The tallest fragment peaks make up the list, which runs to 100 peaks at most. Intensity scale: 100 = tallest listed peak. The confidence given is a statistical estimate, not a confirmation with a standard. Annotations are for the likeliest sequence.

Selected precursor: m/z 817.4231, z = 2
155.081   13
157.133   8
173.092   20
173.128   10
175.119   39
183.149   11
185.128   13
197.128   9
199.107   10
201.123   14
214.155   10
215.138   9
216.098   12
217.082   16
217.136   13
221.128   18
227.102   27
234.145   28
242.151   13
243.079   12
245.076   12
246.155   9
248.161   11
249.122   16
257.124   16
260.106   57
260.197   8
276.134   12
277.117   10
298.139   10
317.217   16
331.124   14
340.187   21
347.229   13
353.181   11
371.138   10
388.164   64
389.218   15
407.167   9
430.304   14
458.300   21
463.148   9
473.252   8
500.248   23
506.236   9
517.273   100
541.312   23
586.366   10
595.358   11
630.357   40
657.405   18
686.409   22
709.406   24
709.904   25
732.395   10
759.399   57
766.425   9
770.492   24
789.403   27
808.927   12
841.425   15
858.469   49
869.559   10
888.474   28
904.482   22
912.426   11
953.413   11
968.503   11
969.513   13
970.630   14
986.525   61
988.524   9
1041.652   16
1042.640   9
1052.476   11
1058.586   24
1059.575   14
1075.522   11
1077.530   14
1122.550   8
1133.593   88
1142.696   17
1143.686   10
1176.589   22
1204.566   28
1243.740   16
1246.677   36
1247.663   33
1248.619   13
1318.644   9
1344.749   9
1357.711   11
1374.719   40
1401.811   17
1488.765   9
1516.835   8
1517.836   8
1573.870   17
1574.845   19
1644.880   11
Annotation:
175.119	y1 +R
517.273	y5
630.357	y6 +I
759.399	y7 +E
858.469	y8 +V
986.525	y9 +Q
1133.593	y10 +F
1246.677	y11 +L
260.106	b2 +MQ
388.164	b3 +Q
500.248	y5-NH3
1357.711	y12-NH3
243.079	b2-NH3
371.138	b3-NH3
340.187	int(EIP)
389.218	int(QLF)
Rank 1: MQQLFQVEIPSASR
Probability: 0.99
PTMs: none | Calculated mass: 1632.8294 Da | Backbone bonds with an ion: 9 of 13 | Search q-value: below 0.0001 | Neutral mass: 1632.832 Da | Residues whose order the peaks leave open: M1-Q2, P10-S13
Probable second peptide in the scan: RPIIDMDAYELGLK (2+), giving y2 260.197, y3 317.217, y4 430.304, b5 595.358, b7 841.425, b9 1075.522, b10 1204.566

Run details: Organisms in this study: Alteromonas macleodii and Ruegeria pomeroyi DSS-3. Sample conditions: strain: DSS-3; material: cells; medium: glucose + acetate. Enzyme: trypsin. Instrument: Orbitrap Fusion.